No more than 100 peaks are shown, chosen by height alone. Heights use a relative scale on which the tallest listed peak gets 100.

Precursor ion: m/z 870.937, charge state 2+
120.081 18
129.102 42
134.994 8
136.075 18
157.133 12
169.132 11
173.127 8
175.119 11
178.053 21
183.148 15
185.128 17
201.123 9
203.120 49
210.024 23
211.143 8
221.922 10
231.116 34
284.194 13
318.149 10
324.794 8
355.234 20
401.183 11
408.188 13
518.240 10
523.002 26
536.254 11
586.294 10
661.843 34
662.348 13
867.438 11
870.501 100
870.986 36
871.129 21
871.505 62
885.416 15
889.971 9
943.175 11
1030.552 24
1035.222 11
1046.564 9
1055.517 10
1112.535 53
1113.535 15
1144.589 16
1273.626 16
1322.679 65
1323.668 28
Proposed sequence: MVSTPIGGLSYVQGCTK, probability 99%
Mods: none
Monoisotopic mass: 1739.8586 Da
Protein: Medium-chain acyl-CoA ligase ACSF2, mitochondrial (ACSF2, Q96CM8)
Protein positions: 50-66
Observed mass: 1739.859 Da
Order not fixed by the main ion series: M1-V2, P5-I6, G8-L9, S10-V12, G14-K17
Fragment assignments: {"408.188": "y4", "536.254": "y5", "885.416": "y8", "1055.517": "y10", "1112.535": "y11", "1322.679": "y13", "661.843": "y13^2", "231.116": "b2", "318.149": "b3", "129.102": "y1-H2O", "518.240": "y5-H2O", "401.183": "b4-H2O", "203.120": "a2", "173.127": "internal LS-CO", "183.148": "internal PI-CO", "201.123": "internal LS", "211.143": "internal PI", "136.075": "Imm-Y", "662.348": "y13^2+i", "1113.535": "y11+i"}

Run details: Species listed for the study: Homo sapiens and Mus musculus. The protein sample was treated with trypsin for digestion. MS/MS acquired on Q Exactive.